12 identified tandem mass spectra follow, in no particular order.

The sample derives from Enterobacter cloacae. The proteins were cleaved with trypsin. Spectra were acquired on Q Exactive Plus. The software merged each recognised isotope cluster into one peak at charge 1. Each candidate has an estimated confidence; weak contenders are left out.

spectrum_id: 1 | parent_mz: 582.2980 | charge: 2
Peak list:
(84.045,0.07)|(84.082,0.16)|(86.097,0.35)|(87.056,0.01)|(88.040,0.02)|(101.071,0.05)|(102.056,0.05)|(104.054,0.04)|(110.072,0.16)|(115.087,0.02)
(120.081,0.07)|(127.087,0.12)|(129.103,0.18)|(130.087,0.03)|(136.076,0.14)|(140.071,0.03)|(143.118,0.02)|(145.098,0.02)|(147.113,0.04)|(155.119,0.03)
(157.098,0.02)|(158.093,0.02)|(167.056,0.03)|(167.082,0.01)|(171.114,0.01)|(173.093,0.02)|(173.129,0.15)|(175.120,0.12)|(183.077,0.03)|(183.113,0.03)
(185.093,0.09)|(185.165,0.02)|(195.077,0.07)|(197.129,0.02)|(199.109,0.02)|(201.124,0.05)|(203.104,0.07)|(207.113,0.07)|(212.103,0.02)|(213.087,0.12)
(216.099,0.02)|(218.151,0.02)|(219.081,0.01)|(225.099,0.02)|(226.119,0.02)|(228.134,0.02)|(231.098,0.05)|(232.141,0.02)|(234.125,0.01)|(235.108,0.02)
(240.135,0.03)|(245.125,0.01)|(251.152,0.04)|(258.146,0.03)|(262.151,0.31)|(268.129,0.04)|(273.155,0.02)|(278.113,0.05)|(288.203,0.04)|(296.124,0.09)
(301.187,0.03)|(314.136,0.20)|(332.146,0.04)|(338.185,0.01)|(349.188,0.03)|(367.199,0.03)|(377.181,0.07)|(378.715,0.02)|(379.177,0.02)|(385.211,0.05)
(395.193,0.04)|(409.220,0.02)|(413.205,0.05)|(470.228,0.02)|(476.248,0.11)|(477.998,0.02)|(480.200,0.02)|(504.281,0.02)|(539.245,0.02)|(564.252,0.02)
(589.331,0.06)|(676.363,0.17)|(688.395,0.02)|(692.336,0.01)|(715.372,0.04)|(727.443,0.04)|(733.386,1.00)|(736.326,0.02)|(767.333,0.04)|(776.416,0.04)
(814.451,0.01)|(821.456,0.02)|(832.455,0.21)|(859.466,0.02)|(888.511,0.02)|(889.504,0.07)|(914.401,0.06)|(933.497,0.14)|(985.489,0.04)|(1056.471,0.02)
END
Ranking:
- ETTVGSIVDSR (prob. 0.99)
Matched peaks: 733.386: y7, 86.097: immonium L/I, 262.151: y2, 832.455: y8, 314.136: b3-18, 129.103: int VG-28, 676.363: y6, 173.129: int TV-28, 933.497: y9, 213.087: b2-18, 175.120: y1, 476.248: y4, 84.045: immonium E-18, 377.181: y3, 203.104: a2, 589.331: y5, 413.205: b4-18, 201.124: int TV, 102.056: a1, 231.098: b2, 715.372: y7-18, 332.146: b3, 367.199: y7^2+, 240.135: int TVG-18, 183.113: int TV-18, 258.146: int TVG, 158.093: y1-17, 88.040: immonium D, 470.228: b5-18, 157.098: int VG, 814.451: y8-18, 245.125: y2-17

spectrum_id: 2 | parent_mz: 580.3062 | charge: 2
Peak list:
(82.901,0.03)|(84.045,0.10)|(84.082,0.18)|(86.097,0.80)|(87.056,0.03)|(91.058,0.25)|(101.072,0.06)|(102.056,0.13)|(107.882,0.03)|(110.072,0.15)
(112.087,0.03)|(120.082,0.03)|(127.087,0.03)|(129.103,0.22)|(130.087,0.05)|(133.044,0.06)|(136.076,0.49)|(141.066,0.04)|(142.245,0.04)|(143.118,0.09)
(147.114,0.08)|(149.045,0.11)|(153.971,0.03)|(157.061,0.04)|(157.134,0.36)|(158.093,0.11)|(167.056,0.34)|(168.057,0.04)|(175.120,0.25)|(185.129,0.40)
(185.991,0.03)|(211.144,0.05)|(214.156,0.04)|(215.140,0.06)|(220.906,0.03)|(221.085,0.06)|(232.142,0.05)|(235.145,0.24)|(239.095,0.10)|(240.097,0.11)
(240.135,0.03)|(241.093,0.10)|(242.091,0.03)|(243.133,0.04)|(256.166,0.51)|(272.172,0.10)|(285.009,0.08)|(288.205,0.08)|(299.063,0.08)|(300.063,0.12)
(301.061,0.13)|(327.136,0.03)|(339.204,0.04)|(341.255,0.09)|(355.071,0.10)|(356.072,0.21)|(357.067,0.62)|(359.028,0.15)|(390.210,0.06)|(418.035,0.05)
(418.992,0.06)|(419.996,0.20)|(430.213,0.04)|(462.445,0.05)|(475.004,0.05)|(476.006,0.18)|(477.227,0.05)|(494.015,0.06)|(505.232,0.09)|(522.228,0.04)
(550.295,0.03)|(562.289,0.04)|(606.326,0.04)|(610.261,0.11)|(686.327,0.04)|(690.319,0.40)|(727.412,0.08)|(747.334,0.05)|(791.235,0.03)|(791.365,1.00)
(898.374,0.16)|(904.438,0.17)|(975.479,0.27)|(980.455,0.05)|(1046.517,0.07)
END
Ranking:
- LAAITGQDSQR (prob. 0.99)
Matched peaks: 791.365: y7, 86.097: immonium L/I, 256.166: b3, 185.129: b2, 690.319: y6, 157.134: a2, 975.479: y9, 175.120: y1, 904.438: y8, 158.093: y1-17, 84.045: immonium Q-17, 505.232: y4, 1046.517: y10, 390.210: y3, 101.072: immonium Q, 112.087: immonium R-17

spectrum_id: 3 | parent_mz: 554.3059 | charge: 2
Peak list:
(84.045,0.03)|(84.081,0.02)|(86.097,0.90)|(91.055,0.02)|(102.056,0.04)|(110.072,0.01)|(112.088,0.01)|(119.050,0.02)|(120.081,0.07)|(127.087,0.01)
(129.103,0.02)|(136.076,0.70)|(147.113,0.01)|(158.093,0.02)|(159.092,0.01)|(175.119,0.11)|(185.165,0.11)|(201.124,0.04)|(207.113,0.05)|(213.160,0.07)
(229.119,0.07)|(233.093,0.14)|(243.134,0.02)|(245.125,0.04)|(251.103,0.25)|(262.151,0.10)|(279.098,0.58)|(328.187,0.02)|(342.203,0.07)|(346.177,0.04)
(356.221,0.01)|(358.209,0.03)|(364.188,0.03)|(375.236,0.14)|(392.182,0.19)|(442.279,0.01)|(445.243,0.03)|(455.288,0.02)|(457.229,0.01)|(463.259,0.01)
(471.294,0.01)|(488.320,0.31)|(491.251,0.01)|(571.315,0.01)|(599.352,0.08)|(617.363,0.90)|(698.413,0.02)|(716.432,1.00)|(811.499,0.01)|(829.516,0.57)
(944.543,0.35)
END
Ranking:
- YDIVELLSR (prob. 0.99)
Matched peaks: 716.432: y6, 617.363: y5, 86.097: immonium L/I, 136.076: immonium Y, 279.098: b2, 829.516: y7, 944.543: y8, 488.320: y4, 251.103: a2, 392.182: b3, 375.236: y3, 185.165: int IV-28, 175.119: y1, 262.151: y2, 599.352: y5-18, 342.203: int IVE, 229.119: int DI, 213.160: int IV, 245.125: y2-17, 201.124: int LS, 102.056: immonium E, 358.209: y3-17, 364.188: a3, 84.045: immonium E-18, 243.134: int EL, 328.187: int DIV, 455.288: int IVEL, 158.093: y1-17, 457.229: int DIVE, 356.221: int ELL, 463.259: a4, 471.294: y4-17, 491.251: b4, 811.499: y7-18, 112.088: immonium R-17

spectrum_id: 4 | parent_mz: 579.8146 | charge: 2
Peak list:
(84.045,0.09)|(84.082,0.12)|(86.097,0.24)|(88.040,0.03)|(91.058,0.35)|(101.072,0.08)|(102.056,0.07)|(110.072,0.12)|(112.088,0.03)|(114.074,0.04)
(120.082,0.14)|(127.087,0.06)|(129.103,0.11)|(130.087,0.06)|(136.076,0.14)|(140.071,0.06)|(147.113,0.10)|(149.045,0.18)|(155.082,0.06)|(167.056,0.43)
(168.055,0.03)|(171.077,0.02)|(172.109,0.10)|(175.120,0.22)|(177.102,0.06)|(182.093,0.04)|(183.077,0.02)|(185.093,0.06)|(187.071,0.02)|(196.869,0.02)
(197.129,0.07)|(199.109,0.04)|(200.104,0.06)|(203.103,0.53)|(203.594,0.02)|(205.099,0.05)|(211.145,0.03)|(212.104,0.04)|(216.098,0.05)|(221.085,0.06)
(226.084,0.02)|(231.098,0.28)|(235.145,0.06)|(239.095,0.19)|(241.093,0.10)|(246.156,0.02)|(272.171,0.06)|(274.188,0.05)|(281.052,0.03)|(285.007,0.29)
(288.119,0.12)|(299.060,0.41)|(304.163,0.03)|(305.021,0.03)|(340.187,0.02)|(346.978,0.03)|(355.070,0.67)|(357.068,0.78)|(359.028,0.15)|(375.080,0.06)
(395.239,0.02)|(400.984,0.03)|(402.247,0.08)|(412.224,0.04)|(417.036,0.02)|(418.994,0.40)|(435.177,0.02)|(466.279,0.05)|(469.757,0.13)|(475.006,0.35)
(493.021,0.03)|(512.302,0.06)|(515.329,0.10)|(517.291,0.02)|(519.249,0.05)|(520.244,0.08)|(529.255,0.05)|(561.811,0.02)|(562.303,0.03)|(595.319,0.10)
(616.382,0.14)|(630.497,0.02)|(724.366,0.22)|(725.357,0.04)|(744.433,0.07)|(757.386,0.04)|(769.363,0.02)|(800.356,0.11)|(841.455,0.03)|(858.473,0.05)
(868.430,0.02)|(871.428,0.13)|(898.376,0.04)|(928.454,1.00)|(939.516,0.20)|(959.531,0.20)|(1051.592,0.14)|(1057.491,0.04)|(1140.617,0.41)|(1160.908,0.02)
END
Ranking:
- QATNQTLQVR (prob. 0.90)
Matched peaks: 86.097: immonium L/I, 175.120: y1, 959.531: y8, 616.382: y5, 172.109: a2, 515.329: y4, 84.045: immonium Q-17, 402.247: y3, 101.072: a1, 744.433: y6, 200.104: b2, 858.473: y7, 274.188: y2, 757.386: b7, 182.093: b2-18, 112.088: immonium R-17, 841.455: y7-17, 183.077: b2-17, 868.430: b8-17

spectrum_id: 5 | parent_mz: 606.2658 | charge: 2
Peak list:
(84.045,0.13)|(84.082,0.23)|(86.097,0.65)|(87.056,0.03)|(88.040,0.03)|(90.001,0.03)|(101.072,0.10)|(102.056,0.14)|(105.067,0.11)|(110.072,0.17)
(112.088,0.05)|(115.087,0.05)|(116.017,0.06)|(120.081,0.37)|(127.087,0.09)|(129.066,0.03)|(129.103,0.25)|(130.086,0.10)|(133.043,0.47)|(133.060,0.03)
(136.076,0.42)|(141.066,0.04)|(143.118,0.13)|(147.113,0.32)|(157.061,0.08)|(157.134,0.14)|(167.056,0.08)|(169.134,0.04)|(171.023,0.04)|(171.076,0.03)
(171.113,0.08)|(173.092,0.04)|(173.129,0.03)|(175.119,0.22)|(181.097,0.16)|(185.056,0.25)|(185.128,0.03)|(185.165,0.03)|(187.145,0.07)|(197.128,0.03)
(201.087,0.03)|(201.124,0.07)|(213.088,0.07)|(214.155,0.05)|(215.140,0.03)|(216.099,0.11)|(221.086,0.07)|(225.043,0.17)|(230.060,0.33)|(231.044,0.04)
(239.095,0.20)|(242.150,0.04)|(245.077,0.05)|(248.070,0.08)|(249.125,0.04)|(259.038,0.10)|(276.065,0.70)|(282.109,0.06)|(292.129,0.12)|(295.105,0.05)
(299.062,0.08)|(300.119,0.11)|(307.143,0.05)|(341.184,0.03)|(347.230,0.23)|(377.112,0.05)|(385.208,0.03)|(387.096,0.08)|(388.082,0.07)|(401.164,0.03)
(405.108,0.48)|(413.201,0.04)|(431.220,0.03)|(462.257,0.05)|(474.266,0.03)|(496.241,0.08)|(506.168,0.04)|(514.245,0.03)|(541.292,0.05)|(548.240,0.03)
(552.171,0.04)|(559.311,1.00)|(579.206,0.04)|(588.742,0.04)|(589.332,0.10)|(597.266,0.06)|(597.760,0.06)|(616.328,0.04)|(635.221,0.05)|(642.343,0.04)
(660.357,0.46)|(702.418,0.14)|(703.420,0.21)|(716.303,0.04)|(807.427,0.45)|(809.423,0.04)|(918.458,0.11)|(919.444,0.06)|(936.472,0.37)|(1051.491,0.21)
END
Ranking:
- C[+57.0215]DEFTPDSLK (prob. 0.99)
Matched peaks: 559.311: y5, 276.065: b2, 86.097: immonium L/I, 405.108: b3, 133.043: a1, 660.357: y6, 807.427: y7, 120.081: immonium F, 936.472: y8, 147.113: y1, 129.103: y1-18, 84.082: immonium K-17, 347.230: y3, 1051.491: y9, 102.056: immonium E, 84.045: immonium E-18, 918.458: y8-18, 300.119: int PDS, 130.086: y1-17, 248.070: a2, 387.096: b3-18, 213.088: int PD, 201.124: int SL, 919.444: y8-17, 597.266: precursor-18^2+, 597.760: precursor-17^2+, 282.109: int PDS-18, 245.077: int DE, 462.257: y4, 377.112: a3, 635.221: b5-18, 249.125: int FT, 552.171: b4, 413.201: int PDSL, 642.343: y6-18, 173.129: int SL-28, 88.040: immonium D

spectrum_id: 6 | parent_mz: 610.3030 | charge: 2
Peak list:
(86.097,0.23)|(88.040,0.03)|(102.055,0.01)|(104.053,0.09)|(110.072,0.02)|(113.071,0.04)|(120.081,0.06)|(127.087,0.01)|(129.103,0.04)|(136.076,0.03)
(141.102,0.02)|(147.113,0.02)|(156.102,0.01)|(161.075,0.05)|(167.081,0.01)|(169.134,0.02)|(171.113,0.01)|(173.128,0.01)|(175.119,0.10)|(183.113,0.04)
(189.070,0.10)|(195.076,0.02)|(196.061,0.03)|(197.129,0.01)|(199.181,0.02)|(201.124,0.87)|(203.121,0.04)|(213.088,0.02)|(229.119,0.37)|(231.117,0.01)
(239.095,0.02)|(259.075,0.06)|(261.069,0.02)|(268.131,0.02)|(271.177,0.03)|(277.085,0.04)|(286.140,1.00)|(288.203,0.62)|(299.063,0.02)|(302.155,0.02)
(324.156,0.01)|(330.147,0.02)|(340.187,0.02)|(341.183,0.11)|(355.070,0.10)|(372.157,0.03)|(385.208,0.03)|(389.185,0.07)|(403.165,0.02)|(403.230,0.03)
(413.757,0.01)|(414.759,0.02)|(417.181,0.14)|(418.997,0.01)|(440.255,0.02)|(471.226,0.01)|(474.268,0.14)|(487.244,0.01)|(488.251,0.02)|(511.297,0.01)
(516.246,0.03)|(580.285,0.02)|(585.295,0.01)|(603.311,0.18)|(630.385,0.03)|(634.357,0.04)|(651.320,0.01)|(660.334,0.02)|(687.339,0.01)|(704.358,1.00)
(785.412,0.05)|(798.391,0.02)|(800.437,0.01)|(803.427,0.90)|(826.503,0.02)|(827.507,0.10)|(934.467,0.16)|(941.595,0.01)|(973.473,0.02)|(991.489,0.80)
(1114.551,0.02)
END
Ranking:
- DLGMVTEADLR (prob. 0.99)
Matched peaks: 286.140: b3, 704.358: y6, 803.427: y7, 201.124: a2, 991.489: y9, 288.203: y2, 229.119: b2, 86.097: immonium L/I, 603.311: y5, 934.467: y8, 417.181: b4, 474.268: y4, 189.070: int GM, 175.119: y1, 104.053: immonium M, 389.185: a4, 785.412: y7-18, 161.075: int GM-28, 203.121: int MV-28, 88.040: a1, 403.230: y3, 271.177: y2-17, 516.246: b5, 973.473: y9-18, 488.251: a5, 268.131: b3-18, 302.155: int LGM, 102.055: immonium E, 231.117: int MV, 171.113: int LG, 487.244: y9-18^2+, 585.295: y5-18

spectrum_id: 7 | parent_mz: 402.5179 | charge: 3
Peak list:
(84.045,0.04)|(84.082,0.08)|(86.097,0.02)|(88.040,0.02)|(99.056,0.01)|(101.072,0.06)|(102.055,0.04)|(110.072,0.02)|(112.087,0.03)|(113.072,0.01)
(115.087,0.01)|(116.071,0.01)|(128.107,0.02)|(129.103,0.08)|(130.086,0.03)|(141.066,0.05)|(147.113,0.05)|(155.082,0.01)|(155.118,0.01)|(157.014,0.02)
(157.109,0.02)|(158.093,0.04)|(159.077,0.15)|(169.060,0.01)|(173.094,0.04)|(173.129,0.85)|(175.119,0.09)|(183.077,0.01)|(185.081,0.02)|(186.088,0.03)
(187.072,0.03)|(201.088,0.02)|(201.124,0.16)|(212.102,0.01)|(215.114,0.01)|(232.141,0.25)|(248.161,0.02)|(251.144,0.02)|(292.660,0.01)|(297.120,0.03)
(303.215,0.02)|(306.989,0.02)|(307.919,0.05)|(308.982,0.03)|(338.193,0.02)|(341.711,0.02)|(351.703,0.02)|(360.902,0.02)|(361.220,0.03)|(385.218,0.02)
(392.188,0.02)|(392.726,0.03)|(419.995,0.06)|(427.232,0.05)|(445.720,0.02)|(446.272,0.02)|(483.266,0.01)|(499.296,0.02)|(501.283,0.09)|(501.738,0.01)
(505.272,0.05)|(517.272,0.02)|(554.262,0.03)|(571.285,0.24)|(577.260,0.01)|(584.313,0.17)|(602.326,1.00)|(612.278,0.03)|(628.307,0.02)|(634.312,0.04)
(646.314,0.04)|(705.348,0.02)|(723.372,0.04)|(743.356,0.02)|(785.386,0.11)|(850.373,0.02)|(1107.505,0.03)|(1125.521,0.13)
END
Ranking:
- DAEANAESDRK (prob. 0.90)
Matched peaks: 159.077: a2, 129.103: y1-18, 84.082: immonium K-17, 505.272: y4, 147.113: y1, 102.055: immonium E, 634.312: y5, 84.045: immonium E-18, 187.072: b2, 112.087: immonium R-17, 130.086: y1-17, 705.348: y6, 303.215: y2, 445.720: y8^2+, 88.040: a1, 169.060: b2-18

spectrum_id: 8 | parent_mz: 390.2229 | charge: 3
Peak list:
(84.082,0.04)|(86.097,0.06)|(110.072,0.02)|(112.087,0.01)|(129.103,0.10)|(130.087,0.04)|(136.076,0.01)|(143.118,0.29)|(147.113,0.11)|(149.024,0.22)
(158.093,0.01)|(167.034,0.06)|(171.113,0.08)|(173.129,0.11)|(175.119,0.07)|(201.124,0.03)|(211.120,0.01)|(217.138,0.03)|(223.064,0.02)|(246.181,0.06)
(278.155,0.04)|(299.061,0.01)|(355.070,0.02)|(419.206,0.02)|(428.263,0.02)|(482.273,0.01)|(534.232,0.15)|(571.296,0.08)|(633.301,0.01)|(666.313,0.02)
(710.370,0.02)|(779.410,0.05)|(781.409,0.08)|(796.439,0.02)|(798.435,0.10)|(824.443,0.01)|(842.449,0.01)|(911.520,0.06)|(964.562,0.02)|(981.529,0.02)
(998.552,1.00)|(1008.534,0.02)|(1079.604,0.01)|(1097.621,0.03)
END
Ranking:
- AVSIARPNNAR (prob. 0.99)
Matched peaks: 998.552: y9, 143.118: a2, 173.129: int SI-28, 798.435: y7, 571.296: y5, 171.113: b2, 781.409: y7-17, 175.119: y1, 86.097: immonium L/I, 911.520: y8, 201.124: int SI, 1097.621: y10, 981.529: y9-17, 710.370: y6-17, 428.263: int SIAR, 112.087: immonium R-17, 158.093: y1-17, 1079.604: y10-18

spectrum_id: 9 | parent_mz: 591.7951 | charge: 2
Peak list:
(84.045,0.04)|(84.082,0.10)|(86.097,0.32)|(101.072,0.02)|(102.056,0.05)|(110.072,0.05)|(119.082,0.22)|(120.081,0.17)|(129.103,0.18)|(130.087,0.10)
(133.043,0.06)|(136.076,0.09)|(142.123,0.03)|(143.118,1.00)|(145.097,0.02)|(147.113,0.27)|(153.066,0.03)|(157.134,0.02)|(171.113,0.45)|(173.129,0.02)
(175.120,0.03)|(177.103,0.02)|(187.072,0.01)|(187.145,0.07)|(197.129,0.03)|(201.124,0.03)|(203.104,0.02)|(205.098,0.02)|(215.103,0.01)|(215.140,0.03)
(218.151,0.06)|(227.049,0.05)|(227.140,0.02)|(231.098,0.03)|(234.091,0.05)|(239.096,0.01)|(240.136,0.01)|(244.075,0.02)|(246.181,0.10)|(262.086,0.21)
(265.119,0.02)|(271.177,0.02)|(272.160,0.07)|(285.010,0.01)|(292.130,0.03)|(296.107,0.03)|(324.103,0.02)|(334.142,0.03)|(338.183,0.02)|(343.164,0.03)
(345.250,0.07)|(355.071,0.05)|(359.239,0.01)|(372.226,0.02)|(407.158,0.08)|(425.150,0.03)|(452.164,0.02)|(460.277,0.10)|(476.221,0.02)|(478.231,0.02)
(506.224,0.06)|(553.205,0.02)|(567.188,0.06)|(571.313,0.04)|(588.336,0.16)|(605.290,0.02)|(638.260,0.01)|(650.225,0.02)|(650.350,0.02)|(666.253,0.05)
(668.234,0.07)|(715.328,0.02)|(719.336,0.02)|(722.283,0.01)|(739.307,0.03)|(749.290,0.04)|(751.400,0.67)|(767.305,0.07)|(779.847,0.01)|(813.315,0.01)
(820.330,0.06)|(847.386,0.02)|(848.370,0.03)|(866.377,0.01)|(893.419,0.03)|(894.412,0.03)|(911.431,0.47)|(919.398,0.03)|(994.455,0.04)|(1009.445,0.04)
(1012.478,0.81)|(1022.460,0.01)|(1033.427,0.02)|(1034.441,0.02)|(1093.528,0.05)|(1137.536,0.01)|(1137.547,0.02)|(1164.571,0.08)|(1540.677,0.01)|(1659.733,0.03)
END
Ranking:
- AVTC[+57.0215]YQDVVK (prob. 0.99)
Matched peaks: 143.118: a2, 1012.478: y8, 751.400: y6, 911.431: y7, 171.113: b2, 147.113: y1, 262.086: int TC[+57.0215], 129.103: y1-18, 588.336: y5, 130.087: y1-17, 460.277: y4, 246.181: y2, 84.082: immonium K-17, 136.076: immonium Y, 407.158: int YQD, 345.250: y3, 272.160: b3, 567.188: int C[+57.0215]YQD, 506.224: int YQDV, 820.330: b7-18, 133.043: immonium C(cam), 234.091: int TC[+57.0215]-28, 1093.528: y9-18, 84.045: immonium Q-17, 571.313: y5-17, 894.412: y7-17, 343.164: int QDV, 201.124: int VT, 292.130: int YQ, 425.150: int TC[+57.0215]Y, 893.419: y7-18, 296.107: int C[+57.0215]Y-28, 919.398: b8-18, 101.072: immonium Q, 553.205: int TC[+57.0215]YQ, 244.075: int TC[+57.0215]-18, 452.164: int C[+57.0215]YQ, 324.103: int C[+57.0215]Y, 173.129: int VT-28, 215.103: int DV

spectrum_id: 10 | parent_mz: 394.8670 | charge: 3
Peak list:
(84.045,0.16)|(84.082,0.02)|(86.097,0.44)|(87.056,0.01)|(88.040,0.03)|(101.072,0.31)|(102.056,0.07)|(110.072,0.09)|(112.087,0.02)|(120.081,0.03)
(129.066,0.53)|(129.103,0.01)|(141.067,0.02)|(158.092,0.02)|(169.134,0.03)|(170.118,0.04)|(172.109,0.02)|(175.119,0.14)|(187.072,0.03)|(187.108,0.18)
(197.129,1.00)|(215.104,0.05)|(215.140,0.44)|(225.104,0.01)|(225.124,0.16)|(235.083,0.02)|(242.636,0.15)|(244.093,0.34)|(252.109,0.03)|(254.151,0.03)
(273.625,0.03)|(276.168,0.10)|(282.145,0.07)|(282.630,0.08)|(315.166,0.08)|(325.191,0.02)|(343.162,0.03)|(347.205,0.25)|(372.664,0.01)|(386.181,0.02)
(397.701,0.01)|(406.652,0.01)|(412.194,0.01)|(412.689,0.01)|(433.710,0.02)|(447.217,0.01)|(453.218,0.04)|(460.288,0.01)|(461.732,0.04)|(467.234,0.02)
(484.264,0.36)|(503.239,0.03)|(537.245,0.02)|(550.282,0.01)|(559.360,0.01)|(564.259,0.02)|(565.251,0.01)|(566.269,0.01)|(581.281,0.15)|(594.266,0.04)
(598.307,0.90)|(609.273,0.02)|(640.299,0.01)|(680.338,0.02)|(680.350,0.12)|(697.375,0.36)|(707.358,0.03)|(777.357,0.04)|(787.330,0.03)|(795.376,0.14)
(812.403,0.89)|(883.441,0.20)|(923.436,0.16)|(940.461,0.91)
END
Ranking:
- EIGADVNHATR (prob. 0.99)
Matched peaks: 940.461: y9, 598.307: y5, 812.403: y7, 129.066: int GA, 215.140: a2, 86.097: immonium L/I, 484.264: y4, 697.375: y6, 244.093: int GAD, 101.072: int GA-28, 347.205: y3, 883.441: y8, 187.108: int DV-28, 84.045: immonium E-18, 923.436: y9-17, 225.124: b2-18, 581.281: y5-17, 242.636: y4^2+, 795.376: y7-17, 175.119: y1, 680.350: y6-17, 276.168: y2, 110.072: immonium H, 282.145: b3-18, 102.056: a1, 215.104: int DV, 461.732: y9-18^2+, 252.109: int NH, 187.072: int AD, 88.040: immonium D, 343.162: int GADV, 433.710: y8-17^2+, 112.087: immonium R-17, 158.092: y1-17, 467.234: y4-17, 397.701: y7-18^2+, 87.056: immonium N

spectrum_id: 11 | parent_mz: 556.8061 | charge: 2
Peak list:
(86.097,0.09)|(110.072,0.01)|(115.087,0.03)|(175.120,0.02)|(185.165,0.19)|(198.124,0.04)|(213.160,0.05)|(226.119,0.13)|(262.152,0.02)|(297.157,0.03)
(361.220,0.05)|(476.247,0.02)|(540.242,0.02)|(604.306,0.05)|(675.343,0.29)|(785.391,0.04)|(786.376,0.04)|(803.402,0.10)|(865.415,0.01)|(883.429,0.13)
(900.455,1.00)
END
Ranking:
- VIPQAQDVSR (prob. 0.99)
Matched peaks: 900.455: y8, 675.343: y6, 185.165: a2, 883.429: y8-17, 226.119: int PQ, 803.402: y7, 86.097: immonium L/I, 604.306: y5, 361.220: y3, 213.160: b2, 198.124: int PQ-28, 785.391: y7-18, 786.376: y7-17, 297.157: int PQA, 476.247: y4, 540.242: int PQAQD, 175.120: y1, 262.152: y2

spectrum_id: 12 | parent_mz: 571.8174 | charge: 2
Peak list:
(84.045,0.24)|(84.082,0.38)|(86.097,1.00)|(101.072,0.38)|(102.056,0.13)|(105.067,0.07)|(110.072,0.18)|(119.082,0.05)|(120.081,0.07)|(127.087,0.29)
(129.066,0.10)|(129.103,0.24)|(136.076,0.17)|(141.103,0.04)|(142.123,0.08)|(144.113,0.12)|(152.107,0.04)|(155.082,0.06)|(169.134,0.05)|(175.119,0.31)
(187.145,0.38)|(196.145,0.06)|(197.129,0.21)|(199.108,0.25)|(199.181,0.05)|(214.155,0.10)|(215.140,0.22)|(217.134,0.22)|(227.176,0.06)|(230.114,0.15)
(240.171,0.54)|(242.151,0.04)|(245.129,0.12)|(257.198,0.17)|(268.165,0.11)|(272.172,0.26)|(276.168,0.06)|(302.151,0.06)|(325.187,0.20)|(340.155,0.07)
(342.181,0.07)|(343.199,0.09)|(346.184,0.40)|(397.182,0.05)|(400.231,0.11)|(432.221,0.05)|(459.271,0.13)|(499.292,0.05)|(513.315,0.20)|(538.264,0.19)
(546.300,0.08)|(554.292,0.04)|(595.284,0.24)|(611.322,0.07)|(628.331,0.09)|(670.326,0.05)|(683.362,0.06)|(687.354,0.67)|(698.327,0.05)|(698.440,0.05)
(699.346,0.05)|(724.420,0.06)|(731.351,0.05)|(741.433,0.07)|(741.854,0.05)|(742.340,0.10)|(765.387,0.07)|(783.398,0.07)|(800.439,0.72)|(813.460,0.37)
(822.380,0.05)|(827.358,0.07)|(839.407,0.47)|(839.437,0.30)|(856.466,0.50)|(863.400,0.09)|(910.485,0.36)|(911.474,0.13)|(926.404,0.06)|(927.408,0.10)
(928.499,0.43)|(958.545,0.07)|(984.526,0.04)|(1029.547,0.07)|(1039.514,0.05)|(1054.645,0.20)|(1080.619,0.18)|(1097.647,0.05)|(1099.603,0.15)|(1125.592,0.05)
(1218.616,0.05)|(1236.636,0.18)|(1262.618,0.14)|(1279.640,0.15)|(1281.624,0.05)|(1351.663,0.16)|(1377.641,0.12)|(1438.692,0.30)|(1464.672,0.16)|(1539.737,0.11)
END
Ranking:
- LTQLNNIGNR (prob. 0.99)
Matched peaks: 86.097: immonium L/I, 800.439: y7, 687.354: y6, 928.499: y8, 346.184: y3, 101.072: immonium Q, 187.145: a2, 175.119: y1, 84.045: immonium Q-17, 215.140: b2, 197.129: b2-18, 325.187: b3-18, 459.271: y4, 911.474: y8-17, 343.199: b3, 1029.547: y9, 670.326: y6-17